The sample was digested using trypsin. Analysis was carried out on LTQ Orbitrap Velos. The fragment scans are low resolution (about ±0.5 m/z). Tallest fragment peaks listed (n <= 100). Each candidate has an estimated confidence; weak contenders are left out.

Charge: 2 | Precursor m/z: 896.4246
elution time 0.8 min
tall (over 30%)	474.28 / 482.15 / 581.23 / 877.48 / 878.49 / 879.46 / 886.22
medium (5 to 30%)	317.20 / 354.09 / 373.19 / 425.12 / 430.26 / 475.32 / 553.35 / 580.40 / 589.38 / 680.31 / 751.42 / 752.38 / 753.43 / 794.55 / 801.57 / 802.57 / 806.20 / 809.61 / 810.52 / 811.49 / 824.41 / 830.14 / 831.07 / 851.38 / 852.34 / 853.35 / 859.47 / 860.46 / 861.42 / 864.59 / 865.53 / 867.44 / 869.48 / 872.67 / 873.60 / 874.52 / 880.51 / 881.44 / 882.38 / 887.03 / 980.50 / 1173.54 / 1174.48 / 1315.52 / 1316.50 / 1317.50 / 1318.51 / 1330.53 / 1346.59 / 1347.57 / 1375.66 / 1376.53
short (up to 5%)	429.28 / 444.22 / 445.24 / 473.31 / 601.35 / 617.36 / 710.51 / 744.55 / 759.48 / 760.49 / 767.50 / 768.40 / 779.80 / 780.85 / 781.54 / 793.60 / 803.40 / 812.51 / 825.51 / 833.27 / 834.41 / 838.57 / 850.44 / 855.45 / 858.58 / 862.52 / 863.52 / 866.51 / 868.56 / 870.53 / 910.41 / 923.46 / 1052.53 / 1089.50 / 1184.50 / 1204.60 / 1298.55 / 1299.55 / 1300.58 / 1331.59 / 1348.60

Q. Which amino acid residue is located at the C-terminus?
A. Arginine, symbol R.

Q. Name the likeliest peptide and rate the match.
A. GTTINTSHVEYDTPTR, probability 0.99

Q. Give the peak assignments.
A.
m/z 373.19: y3 or b4
m/z 474.28: y4
m/z 475.32: y4 13C
m/z 589.38: y5
m/z 752.38: y6
m/z 753.43: y6 13C
m/z 881.44: y7
m/z 882.38: y7 13C
m/z 980.50: y8
m/z 1204.60: y10
m/z 1300.58: b12-H2O
m/z 1318.51: b12